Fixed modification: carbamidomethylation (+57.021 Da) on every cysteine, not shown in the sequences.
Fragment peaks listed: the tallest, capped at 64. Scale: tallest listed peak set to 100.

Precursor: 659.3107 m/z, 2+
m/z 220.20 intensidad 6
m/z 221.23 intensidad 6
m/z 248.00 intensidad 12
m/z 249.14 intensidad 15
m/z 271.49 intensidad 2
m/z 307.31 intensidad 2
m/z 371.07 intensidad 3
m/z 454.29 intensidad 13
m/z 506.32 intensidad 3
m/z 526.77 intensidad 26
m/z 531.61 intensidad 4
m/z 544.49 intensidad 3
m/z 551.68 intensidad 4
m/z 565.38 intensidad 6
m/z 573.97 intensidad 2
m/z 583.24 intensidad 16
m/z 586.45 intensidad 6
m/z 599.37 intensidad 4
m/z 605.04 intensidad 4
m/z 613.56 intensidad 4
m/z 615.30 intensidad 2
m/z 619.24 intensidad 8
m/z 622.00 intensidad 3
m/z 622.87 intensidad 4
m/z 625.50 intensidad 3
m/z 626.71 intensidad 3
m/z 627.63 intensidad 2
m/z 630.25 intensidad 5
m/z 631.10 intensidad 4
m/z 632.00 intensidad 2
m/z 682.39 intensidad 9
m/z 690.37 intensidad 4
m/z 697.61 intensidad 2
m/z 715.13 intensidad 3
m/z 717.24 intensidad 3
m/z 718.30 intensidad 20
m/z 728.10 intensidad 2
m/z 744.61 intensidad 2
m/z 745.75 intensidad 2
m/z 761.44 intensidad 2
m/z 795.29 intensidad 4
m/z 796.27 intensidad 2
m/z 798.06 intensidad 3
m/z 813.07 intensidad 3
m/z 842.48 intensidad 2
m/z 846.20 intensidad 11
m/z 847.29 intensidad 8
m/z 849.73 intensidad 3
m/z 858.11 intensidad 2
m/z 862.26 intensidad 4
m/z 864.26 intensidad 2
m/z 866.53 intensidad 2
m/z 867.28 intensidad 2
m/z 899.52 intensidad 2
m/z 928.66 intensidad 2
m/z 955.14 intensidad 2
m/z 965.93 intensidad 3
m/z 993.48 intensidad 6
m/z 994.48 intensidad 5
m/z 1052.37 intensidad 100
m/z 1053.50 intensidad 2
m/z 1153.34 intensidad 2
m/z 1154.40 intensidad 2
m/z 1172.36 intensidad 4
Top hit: QHPCLVEFCK - 0.99
Mods: only the fixed ones
Error: +4.8 ppm
Bond coverage: 6 of 9
Source protein: Ryanodine receptor 2 (Ryr2, E9Q401)
Location: 914-923
Taxon: Mus musculus
Assigned peaks:
m/z 220.20 intensidad 6 (none)
m/z 221.23 intensidad 6 (none)
m/z 248.00 intensidad 12 (b2-H2O)
m/z 249.14 intensidad 15 (b2-NH3)
m/z 271.49 intensidad 2 (none)
m/z 307.31 intensidad 2 (y2)
m/z 371.07 intensidad 3 (none)
m/z 454.29 intensidad 13 (y3)
m/z 506.32 intensidad 3 (none)
m/z 526.77 intensidad 26 (y8^2)
m/z 531.61 intensidad 4 (none)
m/z 544.49 intensidad 3 (none)
m/z 551.68 intensidad 4 (none)
m/z 565.38 intensidad 6 (none)
m/z 573.97 intensidad 2 (none)
m/z 583.24 intensidad 16 (y4)
m/z 586.45 intensidad 6 (none)
m/z 599.37 intensidad 4 (none)
m/z 605.04 intensidad 4 (none)
m/z 613.56 intensidad 4 (none)
m/z 615.30 intensidad 2 (none)
m/z 619.24 intensidad 8 (b5-NH3)
m/z 622.00 intensidad 3 (none)
m/z 622.87 intensidad 4 (none)
m/z 625.50 intensidad 3 (none)
m/z 626.71 intensidad 3 (none)
m/z 627.63 intensidad 2 (none)
m/z 630.25 intensidad 5 (none)
m/z 631.10 intensidad 4 (none)
m/z 632.00 intensidad 2 (none)
m/z 682.39 intensidad 9 (y5)
m/z 690.37 intensidad 4 (none)
m/z 697.61 intensidad 2 (none)
m/z 715.13 intensidad 3 (none)
m/z 717.24 intensidad 3 (b6-H2O)
m/z 718.30 intensidad 20 (b6-NH3)
m/z 728.10 intensidad 2 (none)
m/z 744.61 intensidad 2 (none)
m/z 745.75 intensidad 2 (none)
m/z 761.44 intensidad 2 (none)
m/z 795.29 intensidad 4 (y6)
m/z 796.27 intensidad 2 (y6 isotope)
m/z 798.06 intensidad 3 (none)
m/z 813.07 intensidad 3 (none)
m/z 842.48 intensidad 2 (none)
m/z 846.20 intensidad 11 (b7-H2O)
m/z 847.29 intensidad 8 (none)
m/z 849.73 intensidad 3 (none)
m/z 858.11 intensidad 2 (none)
m/z 862.26 intensidad 4 (none)
m/z 864.26 intensidad 2 (b7)
m/z 866.53 intensidad 2 (none)
m/z 867.28 intensidad 2 (none)
m/z 899.52 intensidad 2 (none)
m/z 928.66 intensidad 2 (none)
m/z 955.14 intensidad 2 (none)
m/z 965.93 intensidad 3 (none)
m/z 993.48 intensidad 6 (b8-H2O)
m/z 994.48 intensidad 5 (none)
m/z 1052.37 intensidad 100 (y8)
m/z 1053.50 intensidad 2 (y8 isotope)
m/z 1153.34 intensidad 2 (none)
m/z 1154.40 intensidad 2 (none)
m/z 1172.36 intensidad 4 (none)

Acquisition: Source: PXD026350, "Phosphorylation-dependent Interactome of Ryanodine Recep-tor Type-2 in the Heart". Species: Mus musculus. The sample: material: heart ventricle lysate. Enzymatic digestion was performed using trypsin. Instrument: LTQ Orbitrap Discovery, CID. MS2 resolution: low (0.5 m/z tolerance).